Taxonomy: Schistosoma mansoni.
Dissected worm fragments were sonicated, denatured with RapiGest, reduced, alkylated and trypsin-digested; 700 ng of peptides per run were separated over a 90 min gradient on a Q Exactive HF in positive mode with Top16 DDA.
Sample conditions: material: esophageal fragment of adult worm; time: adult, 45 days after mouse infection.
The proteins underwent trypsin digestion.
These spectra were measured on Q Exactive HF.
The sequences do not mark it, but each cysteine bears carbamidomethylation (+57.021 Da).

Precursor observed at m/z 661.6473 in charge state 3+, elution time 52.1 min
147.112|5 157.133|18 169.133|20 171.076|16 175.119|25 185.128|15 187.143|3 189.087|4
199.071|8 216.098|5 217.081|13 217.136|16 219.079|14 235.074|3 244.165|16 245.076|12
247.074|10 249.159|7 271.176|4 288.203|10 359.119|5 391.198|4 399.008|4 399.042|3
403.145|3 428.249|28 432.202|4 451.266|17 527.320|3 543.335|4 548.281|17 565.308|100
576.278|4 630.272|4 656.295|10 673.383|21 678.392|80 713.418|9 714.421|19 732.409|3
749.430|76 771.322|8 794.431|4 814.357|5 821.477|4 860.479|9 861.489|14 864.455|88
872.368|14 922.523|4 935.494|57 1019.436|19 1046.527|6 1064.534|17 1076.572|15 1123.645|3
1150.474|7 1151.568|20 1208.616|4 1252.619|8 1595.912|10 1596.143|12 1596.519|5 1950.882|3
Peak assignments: {"157.13": "a2", "171.08": "ST-H2O internal", "175.12": "y1", "185.13": "b2", "189.09": "ST internal", "199.07": "SE-H2O internal", "217.08": "SE internal", "245.08": "DE internal", "271.18": "y2-NH3", "288.20": "y2", "359.12": "DEN internal", "391.20": "INY internal", "403.15": "SEAD internal", "451.27": "y3", "548.28": "y4-NH3", "565.31": "y4", "630.27": "b6", "678.39": "y5", "732.41": "y6-NH3", "749.43": "y6", "814.36": "b8-H2O", "864.46": "y7", "935.49": "y8", "1046.53": "y9-H2O", "1064.53": "y9", "1151.57": "y10", "1252.62": "y11"}
Rank 1: LADENSTTSEADAINYIR
Assignment confidence: 99%
PTMs: none | Chemical formula: C82H131N23O34 | Calculated monoisotopic mass: 1981.9229 Da | Precursor mass error: -1.4 ppm | Share of listed intensity explained: 65% | Bond coverage: 13 of 17 | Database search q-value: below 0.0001 | Order not fixed by the main ion series: L1-A2, D3-S6
Further peaks fit a co-eluting peptide: DMITEDEMFTDSHCPR (3+), giving b2 247.07, y3 432.20, y5 656.30, y6 771.32, y7 872.37, y8 1019.44, y9 1150.47